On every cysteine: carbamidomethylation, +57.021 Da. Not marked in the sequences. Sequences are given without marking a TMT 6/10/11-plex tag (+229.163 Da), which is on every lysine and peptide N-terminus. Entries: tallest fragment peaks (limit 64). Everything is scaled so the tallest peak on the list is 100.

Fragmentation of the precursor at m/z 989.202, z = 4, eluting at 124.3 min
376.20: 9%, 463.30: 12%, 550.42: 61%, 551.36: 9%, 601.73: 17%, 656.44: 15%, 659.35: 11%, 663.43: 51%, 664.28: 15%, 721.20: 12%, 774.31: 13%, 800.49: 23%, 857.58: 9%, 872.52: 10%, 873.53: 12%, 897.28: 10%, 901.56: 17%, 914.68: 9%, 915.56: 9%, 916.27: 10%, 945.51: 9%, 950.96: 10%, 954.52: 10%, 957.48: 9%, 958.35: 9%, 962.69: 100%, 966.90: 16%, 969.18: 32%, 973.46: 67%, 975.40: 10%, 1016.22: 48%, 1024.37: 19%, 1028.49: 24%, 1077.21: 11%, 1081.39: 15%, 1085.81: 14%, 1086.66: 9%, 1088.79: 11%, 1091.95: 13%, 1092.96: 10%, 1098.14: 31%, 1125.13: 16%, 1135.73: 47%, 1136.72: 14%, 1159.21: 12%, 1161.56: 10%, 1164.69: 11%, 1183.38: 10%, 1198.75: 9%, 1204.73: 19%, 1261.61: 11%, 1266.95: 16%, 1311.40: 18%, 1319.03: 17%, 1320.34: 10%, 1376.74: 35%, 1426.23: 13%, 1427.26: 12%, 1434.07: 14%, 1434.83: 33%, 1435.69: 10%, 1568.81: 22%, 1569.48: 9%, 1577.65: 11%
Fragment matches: 376.20 is y1 +K; 463.30 is y2 +S; 550.42 is y3 +S; 663.43 is y4 +L; 800.49 is y5 +H; 901.56 is y6 +T; 659.35 is y9^2 +DDW; 954.52 is y15^2; 656.44 is b4; 872.52 is b6 +SE; 1568.81 is b12; 1261.61 is b21^2; 1319.03 is b22^2 +D; 1376.74 is b23^2 +D; 1434.07 is b24^2 +D; 1577.65 is b26^2 +WT; 1098.14 is b27^3 +H; 1135.73 is b28^3 +L; 957.48 is b15-18^2 or y23^3; 1164.69 is b9-18 or b29^3; 1204.73 is b19^2 or y30^3; 551.36 is y3 M+1; 664.28 is y4 M+1
Rank 1: IALESEGRPEEQM[Oxidation]ESDNCSGGDDDWTHLSSK, high, 99%
Chemical formula: C156[13C]8H255N43[15N]2O64S2
Bond coverage: 14 of 30
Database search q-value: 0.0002
Protein: Sequestosome-1 (SQSTM1, Q13501)
Position in protein: 314-344
Organism: Homo sapiens
Stretches of unproven order: I1-E4, S5-E6, G7-Q12, M13-D16, N17-G21

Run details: The biological material was derived from Homo sapiens. The protease here was trypsin. Instrument: Orbitrap Fusion, CID. Fragments were measured at unit resolution, so match them within 0.5 m/z.